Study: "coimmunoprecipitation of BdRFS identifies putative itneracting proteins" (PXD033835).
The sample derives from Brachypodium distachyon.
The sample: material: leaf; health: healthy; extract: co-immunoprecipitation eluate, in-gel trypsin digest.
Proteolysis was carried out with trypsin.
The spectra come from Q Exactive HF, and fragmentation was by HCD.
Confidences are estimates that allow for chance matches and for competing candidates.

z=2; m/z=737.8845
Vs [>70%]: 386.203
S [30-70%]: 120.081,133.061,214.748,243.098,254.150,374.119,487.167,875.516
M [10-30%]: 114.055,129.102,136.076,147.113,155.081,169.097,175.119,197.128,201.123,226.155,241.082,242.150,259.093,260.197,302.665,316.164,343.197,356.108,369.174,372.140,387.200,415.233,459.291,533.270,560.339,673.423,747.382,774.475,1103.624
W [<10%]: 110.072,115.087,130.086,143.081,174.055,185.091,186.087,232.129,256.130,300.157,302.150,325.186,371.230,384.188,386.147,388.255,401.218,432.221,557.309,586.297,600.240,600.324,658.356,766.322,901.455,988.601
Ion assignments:
147.113  y1
260.197  y2
388.255  y3
459.291  y4
560.339  y5
673.423  y6
774.475  y7
875.516  y8
988.601  y9
1103.624  y10
114.055  b1
243.098  b2
372.140  b3
487.167  b4
129.102  y1-H2O
130.086  y1-NH3
371.230  y3-NH3
356.108  EED-H2O internal
374.119  EED internal
Possible identities: {"(ac)-AEEDLTTLTAQLK": "99%"}
PTMs: acetylation on the N-terminus
Molecular formula: C63H107N15O25
Calculated monoisotopic mass: 1473.7563 Da
Precursor mass error: -1.2 ppm
Explained intensity: 34%
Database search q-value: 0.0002
From protein: 4-coumarate--CoA ligase (LOC100822696, I1J3J6)
Location: 2-14
Protein's organism: Brachypodium distachyon
Measured neutral mass: 1473.754 Da
Order not fixed by the main ion series: none